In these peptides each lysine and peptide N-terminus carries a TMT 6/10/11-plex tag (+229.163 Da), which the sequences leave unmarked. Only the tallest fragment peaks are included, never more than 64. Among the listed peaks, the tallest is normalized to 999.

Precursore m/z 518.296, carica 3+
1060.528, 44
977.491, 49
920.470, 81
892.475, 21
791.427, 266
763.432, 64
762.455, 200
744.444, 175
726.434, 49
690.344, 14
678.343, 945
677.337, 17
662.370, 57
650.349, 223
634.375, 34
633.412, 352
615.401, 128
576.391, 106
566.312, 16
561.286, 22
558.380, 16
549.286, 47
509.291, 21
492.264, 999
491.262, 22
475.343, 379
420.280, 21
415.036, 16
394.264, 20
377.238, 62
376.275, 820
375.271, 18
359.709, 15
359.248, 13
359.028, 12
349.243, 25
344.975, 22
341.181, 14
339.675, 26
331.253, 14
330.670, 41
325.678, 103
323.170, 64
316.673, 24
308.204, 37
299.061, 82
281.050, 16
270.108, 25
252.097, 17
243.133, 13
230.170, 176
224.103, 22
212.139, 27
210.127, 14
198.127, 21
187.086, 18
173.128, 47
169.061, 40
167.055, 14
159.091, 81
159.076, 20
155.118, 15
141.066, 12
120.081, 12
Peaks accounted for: 376.275 = y1 +K, 475.343 = y2 +V, 576.391 = y3 +T, 633.412 = y4 +G, 762.455 = y5 +E, 377.238 = b1 +F, 492.264 = b2 +D, 678.343 = b3 +W, 791.427 = b4 +I, 920.470 = b5 +E, 977.491 = b6 +G, 359.248 = y1-NH3, 558.380 = y3-H2O, 615.401 = y4-H2O, 308.204 = y4-H2O++, 744.444 = y5-H2O, 1060.528 = b7-H2O, 349.243 = a1, 650.349 = a3, 763.432 = a4, 892.475 = a5, 141.066 = internal-GT-H2O, 159.076 = internal-GT, 243.133 = internal-IE, 120.081 = imm F, 159.091 = imm W, 230.170 = tag ion
Proposed peptide: FDWIEGTVK
Reliability: near certain, 99%
Matched intensity: 83%; Bonds covered: 8 of 8; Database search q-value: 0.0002; Order taken from the database: none

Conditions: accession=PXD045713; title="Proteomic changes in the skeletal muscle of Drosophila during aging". Biological source: Drosophila melanogaster. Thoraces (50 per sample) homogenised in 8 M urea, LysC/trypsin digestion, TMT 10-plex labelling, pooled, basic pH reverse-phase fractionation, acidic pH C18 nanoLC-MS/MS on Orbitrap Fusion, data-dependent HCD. Experimental condition: run type: fraction series; strain: w1118; material: thorax (skeletal muscle), male; mixed conditions: age 1 week and 8 weeks; fraction: 1. Proteolysis was carried out with trypsin. Data were collected with HCD fragmentation on Orbitrap Fusion.